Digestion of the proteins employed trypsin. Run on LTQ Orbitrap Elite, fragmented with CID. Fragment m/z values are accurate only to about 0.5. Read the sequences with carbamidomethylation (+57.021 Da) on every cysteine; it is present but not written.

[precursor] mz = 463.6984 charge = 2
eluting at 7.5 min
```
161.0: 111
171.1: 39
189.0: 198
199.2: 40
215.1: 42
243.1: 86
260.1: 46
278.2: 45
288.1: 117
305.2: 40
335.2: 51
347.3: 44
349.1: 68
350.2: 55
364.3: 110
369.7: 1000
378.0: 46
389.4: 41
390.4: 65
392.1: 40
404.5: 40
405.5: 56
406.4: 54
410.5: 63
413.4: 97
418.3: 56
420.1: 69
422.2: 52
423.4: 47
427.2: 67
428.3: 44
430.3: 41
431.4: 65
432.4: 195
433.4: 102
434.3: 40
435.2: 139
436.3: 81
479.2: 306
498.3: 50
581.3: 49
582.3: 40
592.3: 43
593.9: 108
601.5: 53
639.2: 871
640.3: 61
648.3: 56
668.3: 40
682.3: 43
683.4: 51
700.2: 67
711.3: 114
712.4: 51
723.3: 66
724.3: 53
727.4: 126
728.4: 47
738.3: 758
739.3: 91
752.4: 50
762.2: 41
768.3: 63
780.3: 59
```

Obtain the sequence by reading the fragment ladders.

Neutral precursor mass: 925.382 Da, from m/z 463.6984 at charge 2+.

y fragments, read from the C-terminus, starting with one water and one proton (19.018):
y2 278.2: +259.2 = possibly C(+57.02) + V, or K/Q + M
y3 335.2: +57.0 = G
y4 422.2: +87.0 = S
y5 479.2: +57.0 = G
y6 639.2: +160.0 = C(+57.02)
y7 738.3: +99.1 = V
What is left from the last y ion to MH+: 188.1 = possibly G + M, or S + T

b series | from N-terminus | start H+ (1.007):
b2 189.0: +188.0 = possibly G + M, or S + T
b3 288.1: +99.1 = V
b ion 592.3: +304.2 = a gap (residues unknown)
b ion 780.3: +188.0 = possibly G + M, or S + T
The last b ion falls 128.1 short of MH+ minus water, which corresponds to K/Q

The complement of y 278.2 lies 131.1 from b 780.3: M

Reading, N- to C-terminus: [gap 188.0]VCGSGM(K/Q) (unresolved stretches are given as masses).

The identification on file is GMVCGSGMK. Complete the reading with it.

188.0 = GM (calculated 188.062)
Peptide mass: 925.382 Da (calculated).

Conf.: very high
Interpreted peaks:
a2 161.0
b2-H2O 171.1
b2 189.0
y2 278.2
b3 288.1
y3 335.2
y7^2 369.7
a4 420.1
y4 422.2
y8^2 435.2
y5 479.2
b6 592.3
y6 639.2
y6 M+1 640.3
y7 738.3
y7 M+1 739.3
b8-H2O 762.2
b8 780.3